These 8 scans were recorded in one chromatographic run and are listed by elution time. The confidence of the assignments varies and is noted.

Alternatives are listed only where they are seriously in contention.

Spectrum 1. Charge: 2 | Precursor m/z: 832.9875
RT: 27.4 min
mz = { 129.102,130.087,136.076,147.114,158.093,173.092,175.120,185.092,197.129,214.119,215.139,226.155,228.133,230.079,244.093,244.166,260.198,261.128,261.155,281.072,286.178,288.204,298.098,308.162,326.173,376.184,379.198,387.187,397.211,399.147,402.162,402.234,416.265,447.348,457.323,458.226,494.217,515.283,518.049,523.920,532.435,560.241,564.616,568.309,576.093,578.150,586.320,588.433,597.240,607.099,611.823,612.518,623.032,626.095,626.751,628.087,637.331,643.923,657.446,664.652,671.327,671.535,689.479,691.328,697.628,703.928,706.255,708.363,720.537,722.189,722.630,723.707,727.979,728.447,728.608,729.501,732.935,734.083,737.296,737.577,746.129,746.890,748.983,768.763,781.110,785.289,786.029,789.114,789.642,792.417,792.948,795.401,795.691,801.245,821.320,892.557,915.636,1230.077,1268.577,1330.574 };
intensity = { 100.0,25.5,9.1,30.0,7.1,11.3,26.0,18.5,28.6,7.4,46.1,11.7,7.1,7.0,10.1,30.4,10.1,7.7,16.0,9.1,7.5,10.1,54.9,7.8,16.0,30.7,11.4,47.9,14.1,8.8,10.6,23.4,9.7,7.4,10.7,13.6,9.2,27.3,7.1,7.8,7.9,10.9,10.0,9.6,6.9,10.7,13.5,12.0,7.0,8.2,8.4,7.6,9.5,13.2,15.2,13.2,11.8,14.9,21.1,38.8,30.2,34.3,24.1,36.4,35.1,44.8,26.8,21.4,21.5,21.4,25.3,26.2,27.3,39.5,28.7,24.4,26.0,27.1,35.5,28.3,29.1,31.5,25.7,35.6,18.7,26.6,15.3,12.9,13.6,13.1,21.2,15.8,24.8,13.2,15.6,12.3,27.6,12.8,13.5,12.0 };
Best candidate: unknown

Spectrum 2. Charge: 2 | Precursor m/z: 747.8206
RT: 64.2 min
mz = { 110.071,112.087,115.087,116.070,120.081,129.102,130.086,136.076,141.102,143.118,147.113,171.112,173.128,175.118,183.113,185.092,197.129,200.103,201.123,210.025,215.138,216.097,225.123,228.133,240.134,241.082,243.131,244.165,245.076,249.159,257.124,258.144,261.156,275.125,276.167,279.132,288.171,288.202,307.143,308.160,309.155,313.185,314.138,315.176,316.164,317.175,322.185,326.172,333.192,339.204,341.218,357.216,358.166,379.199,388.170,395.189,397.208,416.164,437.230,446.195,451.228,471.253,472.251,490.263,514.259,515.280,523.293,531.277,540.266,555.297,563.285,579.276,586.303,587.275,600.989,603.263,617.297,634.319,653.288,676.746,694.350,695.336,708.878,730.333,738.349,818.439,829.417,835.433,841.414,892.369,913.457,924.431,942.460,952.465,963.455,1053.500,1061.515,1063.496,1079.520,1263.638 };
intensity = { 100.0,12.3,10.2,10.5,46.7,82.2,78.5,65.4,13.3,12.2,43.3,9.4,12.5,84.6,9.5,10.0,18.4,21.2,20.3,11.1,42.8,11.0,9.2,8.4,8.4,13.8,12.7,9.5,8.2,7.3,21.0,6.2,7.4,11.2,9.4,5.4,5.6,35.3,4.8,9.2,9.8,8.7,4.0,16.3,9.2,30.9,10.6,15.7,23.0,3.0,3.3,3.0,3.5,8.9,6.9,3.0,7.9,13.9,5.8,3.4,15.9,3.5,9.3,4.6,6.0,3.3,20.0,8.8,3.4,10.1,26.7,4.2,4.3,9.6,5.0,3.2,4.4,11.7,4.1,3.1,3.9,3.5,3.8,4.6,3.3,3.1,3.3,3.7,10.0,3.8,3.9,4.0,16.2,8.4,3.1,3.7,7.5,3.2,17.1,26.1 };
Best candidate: unknown

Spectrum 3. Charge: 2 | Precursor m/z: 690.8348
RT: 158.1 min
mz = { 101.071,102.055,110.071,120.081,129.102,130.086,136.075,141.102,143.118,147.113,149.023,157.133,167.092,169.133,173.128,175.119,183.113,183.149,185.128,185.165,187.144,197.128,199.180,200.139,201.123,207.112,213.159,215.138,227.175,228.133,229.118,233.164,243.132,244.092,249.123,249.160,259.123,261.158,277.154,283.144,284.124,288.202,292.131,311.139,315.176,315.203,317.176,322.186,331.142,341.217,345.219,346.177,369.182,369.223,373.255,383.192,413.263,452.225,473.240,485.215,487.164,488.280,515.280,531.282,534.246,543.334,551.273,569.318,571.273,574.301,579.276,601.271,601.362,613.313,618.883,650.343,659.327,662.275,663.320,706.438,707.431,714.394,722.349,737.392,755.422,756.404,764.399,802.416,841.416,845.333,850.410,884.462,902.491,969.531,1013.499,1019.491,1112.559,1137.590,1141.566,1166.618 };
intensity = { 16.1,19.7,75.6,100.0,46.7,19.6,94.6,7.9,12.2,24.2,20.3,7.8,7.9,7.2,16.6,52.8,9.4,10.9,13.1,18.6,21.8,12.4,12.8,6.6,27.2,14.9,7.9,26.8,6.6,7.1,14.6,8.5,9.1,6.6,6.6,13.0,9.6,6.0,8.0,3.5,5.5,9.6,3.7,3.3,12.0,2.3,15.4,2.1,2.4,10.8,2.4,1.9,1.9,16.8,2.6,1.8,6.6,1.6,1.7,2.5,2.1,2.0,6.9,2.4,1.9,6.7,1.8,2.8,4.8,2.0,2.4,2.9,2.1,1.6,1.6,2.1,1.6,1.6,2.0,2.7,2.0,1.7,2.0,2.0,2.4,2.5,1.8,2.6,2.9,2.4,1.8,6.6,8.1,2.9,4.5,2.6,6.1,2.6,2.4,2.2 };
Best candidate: no confident match

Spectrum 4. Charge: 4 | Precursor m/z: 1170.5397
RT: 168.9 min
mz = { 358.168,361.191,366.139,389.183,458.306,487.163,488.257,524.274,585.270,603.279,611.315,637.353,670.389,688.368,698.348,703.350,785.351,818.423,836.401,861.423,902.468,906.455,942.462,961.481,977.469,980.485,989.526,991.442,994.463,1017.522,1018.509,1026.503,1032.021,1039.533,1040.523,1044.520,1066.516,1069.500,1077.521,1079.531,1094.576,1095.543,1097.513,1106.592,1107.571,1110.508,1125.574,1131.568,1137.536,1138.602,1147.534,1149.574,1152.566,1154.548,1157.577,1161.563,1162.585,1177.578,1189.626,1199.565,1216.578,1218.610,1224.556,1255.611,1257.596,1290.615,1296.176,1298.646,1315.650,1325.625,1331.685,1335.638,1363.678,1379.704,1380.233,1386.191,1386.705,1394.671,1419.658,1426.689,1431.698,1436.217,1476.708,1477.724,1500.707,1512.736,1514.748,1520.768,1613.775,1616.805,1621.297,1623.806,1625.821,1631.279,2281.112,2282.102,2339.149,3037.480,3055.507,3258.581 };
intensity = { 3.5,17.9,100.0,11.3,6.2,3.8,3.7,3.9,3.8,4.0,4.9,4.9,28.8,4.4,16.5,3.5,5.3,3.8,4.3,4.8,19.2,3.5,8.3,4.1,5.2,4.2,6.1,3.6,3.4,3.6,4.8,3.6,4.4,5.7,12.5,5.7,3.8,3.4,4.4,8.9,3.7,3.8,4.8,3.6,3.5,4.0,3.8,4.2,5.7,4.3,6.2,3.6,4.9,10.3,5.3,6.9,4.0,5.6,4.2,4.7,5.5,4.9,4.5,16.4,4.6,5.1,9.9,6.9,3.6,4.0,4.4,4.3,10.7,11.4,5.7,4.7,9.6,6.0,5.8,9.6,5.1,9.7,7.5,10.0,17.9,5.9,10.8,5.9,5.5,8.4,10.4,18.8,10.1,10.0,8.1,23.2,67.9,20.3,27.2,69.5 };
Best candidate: unassigned

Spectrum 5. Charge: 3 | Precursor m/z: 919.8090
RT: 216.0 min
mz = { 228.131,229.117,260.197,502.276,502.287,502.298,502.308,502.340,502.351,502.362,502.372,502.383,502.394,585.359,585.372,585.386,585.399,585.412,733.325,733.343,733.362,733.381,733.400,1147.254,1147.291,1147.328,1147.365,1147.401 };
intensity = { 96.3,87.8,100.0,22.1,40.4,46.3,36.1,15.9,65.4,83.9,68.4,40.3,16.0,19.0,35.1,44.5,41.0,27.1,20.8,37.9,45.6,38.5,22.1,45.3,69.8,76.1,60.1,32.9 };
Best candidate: unknown

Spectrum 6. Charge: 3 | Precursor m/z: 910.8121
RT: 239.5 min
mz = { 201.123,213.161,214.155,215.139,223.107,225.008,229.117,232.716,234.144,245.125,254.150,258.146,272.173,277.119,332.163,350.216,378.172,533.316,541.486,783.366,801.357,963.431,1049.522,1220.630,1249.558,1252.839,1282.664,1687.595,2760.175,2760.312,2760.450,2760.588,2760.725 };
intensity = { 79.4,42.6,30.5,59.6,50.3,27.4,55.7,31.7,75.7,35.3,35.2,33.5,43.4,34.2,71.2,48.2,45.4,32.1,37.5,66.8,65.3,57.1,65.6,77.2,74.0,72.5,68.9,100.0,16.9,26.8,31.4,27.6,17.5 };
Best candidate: unknown

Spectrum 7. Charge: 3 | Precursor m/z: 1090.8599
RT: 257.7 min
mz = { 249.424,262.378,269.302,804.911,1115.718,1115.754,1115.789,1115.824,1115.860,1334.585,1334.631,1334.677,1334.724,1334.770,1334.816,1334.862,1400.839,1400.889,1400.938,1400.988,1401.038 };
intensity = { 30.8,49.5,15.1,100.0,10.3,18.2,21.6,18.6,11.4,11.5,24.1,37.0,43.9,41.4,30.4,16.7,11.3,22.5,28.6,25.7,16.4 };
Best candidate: none found

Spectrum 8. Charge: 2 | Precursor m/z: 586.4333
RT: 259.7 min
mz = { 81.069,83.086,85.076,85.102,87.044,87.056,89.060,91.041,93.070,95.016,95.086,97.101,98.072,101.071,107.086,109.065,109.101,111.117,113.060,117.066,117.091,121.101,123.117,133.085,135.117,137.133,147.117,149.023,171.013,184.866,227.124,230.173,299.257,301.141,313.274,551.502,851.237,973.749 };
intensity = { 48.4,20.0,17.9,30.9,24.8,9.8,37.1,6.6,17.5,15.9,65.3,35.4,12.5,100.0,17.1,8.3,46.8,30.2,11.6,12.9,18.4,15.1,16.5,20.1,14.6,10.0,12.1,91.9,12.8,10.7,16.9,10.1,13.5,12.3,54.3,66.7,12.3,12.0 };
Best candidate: unassigned

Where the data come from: The sample material stems from Schistosoma mansoni. Conditions of this sample: material: male posterior third (back end); time: adult, 45 days after mouse infection; sex: male. Digestion of the proteins employed trypsin.